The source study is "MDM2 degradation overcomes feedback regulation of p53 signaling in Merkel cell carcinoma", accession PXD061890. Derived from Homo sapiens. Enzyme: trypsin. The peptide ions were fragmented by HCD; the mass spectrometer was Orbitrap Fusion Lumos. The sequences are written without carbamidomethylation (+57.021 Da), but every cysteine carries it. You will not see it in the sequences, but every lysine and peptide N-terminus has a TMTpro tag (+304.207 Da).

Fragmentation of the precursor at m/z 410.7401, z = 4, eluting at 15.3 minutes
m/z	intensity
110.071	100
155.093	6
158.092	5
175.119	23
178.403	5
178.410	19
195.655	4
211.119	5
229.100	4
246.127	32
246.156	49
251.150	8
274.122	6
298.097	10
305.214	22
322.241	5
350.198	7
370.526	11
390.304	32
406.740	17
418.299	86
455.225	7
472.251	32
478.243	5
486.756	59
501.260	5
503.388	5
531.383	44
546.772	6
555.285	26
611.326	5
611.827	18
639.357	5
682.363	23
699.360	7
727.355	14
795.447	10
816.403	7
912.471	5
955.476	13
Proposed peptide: ILHCLARPEAR
Estimated confidence: confident
Also possible: none in contention
Modifications: only the fixed ones
Molecular formula: C65[13C]7H123N21[15N]2O18S
Calculated monoisotopic mass: 1638.9313 Da
Precursor error: +0.0 ppm
Intensity explained: 88%
Cleavages seen: 8 of 10
Protein's organism: Homo sapiens
Precursor neutral mass: 1638.931 Da
Order not fixed by the main ion series: A6-R7, P8-E9
Assigned peaks: imm(H) 110.071 | b1+ 418.299 | y8++ 486.756 | y2+ 246.156 | b2+ 531.383 | int(CL-CO) 246.127 | a1+ 390.304 | y4+ 472.251 | y9++ 555.285 | y6-NH3+ 682.363 | y1+ 175.119 | cleaved tag 305.214 | y10++ 611.827 | y7++ 406.740 | y8-NH3+ 955.476 | y9+++ 370.526 | y7-NH3+ 795.447 | int(HC) 298.097 | int(LH) 251.150 | y4-NH3+ 455.225 | y6++ 350.198 | y9-NH3++ 546.772 | int(CL) 274.122 | int(CLAR) 501.260 | y1-NH3+ 158.092 | y5-NH3+ 611.326 | y8-NH3++ 478.243 | a2+ 503.388